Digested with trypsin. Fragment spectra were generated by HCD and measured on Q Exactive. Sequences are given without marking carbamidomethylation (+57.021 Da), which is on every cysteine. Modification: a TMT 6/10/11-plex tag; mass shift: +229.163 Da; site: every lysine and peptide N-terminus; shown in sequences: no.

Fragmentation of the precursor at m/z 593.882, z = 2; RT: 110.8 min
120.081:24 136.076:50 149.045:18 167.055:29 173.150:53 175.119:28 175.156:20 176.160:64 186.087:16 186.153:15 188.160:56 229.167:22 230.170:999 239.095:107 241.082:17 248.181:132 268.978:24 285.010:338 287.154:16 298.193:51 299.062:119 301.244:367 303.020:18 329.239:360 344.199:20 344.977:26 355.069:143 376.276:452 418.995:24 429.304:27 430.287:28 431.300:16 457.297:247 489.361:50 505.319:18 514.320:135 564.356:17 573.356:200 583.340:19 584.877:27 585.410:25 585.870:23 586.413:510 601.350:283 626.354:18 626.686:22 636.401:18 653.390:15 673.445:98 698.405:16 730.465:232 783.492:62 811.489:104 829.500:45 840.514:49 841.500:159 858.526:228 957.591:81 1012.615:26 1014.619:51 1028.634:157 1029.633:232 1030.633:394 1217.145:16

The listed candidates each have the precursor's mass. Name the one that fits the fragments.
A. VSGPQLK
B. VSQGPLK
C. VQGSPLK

VQGSPLK, option C. Counting the matched b and y ions gives 6 for A, 8 for B and 12 for C.

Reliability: confident, 99%
Interpreted peaks:
* 186.09 = internal QG
* 230.17 = tag ion
* 301.24 = a1
* 329.24 = b1
* 376.28 = y1
* 429.30 = a2
* 457.30 = b2
* 489.36 = y2
* 514.32 = b3
* 573.36 = a4
* 583.34 = b4-H2O
* 584.88 = prec-H2O(2+)
* 586.41 = y3
* 601.35 = b4
* 673.45 = y4
* 698.41 = b5
* 730.47 = y5
* 783.49 = a6
* 811.49 = b6
* 840.51 = y6-H2O
* 841.50 = y6-NH3
* 858.53 = y6